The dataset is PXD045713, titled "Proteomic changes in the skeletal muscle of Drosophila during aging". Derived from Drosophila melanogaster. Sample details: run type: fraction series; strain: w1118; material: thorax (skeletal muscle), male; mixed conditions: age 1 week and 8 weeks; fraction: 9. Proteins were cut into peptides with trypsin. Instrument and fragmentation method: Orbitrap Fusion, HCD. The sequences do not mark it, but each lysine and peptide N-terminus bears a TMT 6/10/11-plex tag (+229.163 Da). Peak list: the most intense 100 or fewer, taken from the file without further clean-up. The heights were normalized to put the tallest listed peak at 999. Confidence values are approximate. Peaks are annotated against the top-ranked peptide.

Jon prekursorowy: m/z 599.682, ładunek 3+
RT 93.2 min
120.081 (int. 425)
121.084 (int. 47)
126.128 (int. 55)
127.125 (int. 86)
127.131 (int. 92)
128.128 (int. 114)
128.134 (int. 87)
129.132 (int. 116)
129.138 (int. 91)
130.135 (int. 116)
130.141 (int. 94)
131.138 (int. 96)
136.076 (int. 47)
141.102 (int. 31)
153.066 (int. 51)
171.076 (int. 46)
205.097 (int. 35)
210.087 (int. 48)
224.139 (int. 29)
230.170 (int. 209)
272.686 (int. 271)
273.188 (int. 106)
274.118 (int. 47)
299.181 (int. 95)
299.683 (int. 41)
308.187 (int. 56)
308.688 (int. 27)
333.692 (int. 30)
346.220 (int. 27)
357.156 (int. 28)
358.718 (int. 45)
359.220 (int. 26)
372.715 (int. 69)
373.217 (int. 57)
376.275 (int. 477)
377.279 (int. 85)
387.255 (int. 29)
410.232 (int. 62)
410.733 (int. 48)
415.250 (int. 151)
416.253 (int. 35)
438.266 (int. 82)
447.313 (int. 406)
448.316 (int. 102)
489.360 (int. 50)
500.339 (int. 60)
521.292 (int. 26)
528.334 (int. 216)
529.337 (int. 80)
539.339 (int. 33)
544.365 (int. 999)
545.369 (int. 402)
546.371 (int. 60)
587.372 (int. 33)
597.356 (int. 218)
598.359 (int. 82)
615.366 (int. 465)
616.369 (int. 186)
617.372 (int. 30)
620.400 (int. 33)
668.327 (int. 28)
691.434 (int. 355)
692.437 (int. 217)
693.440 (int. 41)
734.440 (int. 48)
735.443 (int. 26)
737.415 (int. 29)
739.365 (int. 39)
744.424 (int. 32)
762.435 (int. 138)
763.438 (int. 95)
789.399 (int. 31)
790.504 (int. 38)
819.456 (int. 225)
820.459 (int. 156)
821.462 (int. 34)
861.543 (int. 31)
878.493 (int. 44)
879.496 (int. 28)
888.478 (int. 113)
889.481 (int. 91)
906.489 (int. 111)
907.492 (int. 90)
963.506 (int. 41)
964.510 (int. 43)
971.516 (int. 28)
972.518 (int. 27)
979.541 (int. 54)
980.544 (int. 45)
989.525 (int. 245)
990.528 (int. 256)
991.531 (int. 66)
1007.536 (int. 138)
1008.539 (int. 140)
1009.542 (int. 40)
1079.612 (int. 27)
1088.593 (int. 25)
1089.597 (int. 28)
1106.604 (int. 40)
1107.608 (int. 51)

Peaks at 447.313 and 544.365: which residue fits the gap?
A residue mass of 97.053, that of proline (P), matches the observed gap of 97.052.

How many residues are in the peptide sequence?
13 residues long.

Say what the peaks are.
- 376.275: y1 +K
- 447.313: y2 +A
- 544.365: y3 +P
- 272.686: y3++
- 691.434: y4 +F
- 346.220: y4++
- 790.504: y5 +V
- 415.250: b2 +GQ
- 528.334: b3 +L
- 615.366: b4 +S
- 762.435: b5 +F
- 819.456: b6 +G
- 906.489: b7 +S
- 1007.536: b8 +T
- 1106.604: b9 +V
- 597.356: b4-H2O
- 744.424: b5-H2O
- 888.478: b7-H2O
- 989.525: b8-H2O
- 1088.593: b9-H2O
- 387.255: a2
- 500.339: a3
- 587.372: a4
- 734.440: a5
- 878.493: a7
- 979.541: a8
- 205.097: int. FG
- 120.081: F immonium
- 230.170: cleaved tag
- 126.128: tag reporter
- 127.125: tag reporter
- 127.131: tag reporter
- 128.128: tag reporter
- 128.134: tag reporter
- 129.132: tag reporter
- 129.138: tag reporter
- 130.135: tag reporter
- 130.141: tag reporter
- 131.138: tag reporter
- 121.084: F immonium isotope
- 273.188: y3++ isotope
- 377.279: y1 isotope
- 416.253: b2 isotope
- 448.316: y2 isotope
- 529.337: b3 isotope
- 545.369: y3 isotope
- 546.371: y3 2nd isotope
- 598.359: b4-H2O isotope
- 616.369: b4 isotope
- 617.372: b4 2nd isotope
- 692.437: y4 isotope
- 693.440: y4 2nd isotope
- 735.443: a5 isotope
- 763.438: b5 isotope
- 820.459: b6 isotope
- 821.462: b6 2nd isotope
- 879.496: a7 isotope
- 889.481: b7-H2O isotope
- 907.492: b7 isotope
- 980.544: a8 isotope
- 990.528: b8-H2O isotope
- 991.531: b8-H2O 2nd isotope
- 1008.539: b8 isotope
- 1009.542: b8 2nd isotope
- 1089.597: b9-H2O isotope
- 1107.608: b9 isotope

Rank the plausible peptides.
GQLSFGSTVFPAK
Probability correct: 99%